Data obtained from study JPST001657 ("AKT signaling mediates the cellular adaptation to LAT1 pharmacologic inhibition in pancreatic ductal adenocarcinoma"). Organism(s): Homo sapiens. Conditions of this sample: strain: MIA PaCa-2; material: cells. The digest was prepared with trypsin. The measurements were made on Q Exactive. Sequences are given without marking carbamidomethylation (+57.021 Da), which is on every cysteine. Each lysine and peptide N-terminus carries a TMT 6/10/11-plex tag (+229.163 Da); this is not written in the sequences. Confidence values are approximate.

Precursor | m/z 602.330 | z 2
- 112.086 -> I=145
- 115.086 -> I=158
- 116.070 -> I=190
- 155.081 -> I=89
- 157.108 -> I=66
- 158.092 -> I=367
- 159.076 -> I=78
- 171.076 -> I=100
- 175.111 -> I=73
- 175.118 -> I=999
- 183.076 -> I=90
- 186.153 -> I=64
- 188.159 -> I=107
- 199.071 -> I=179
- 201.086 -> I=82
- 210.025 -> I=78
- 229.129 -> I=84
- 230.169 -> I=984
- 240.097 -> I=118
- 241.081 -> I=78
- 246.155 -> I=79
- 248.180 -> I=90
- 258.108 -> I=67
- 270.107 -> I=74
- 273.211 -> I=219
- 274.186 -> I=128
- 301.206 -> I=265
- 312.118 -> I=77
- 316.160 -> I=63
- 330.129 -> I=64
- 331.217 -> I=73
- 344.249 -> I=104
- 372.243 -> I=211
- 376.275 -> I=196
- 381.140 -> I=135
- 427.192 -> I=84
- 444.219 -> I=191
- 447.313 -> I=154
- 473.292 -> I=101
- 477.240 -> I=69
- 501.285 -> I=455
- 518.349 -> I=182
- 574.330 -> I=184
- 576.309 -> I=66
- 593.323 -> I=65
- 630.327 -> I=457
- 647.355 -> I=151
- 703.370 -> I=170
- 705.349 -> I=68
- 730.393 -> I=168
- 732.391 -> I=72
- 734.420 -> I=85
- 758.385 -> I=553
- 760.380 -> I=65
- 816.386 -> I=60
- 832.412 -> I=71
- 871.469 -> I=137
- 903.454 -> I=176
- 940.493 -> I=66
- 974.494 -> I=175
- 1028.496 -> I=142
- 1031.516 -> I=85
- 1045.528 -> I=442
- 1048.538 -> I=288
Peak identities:
- 175.12: y1 +R
- 246.16: y2 +A
- 574.33: y5 +QLS
- 703.37: y6 +E
- 832.41: y7 +E
- 903.45: y8 +A
- 301.21: b1 +A
- 372.24: b2 +A
- 501.29: b3 +E
- 630.33: b4 +E
- 758.39: b5 +Q
- 871.47: b6 +L
- 157.11: y1-H2O
- 158.09: y1-NH3
- 229.13: y2-NH3
- 316.16: y3-NH3
- 940.49: b7-H2O
- 273.21: a1
- 344.25: a2
- 473.29: a3
- 730.39: a5
- 593.32: parent-H2O++
- 159.08: int(SA)
- 183.08: int(AE-H2O)
- 201.09: int(AE)
- 240.10: int(EQ-H2O)
- 258.11: int(EQ)
- 312.12: int(AEE-H2O)
- 330.13: int(AEE)
- 112.09: imm R-NH3
- 230.17: intact tag
Likeliest peptide: AAEEQLSAR 99%
Elemental formula: C47[13C]4H87N14[15N]O18
Calculated mass: 1202.6458 Da
Bond coverage: 8 of 8
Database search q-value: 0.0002
From protein: HAUS augmin-like complex subunit 1 (HAUS1, Q96CS2)
Location: 198-206
Protein's organism: Homo sapiens
Measured neutral mass: 1202.645 Da
Stretches of unproven order: none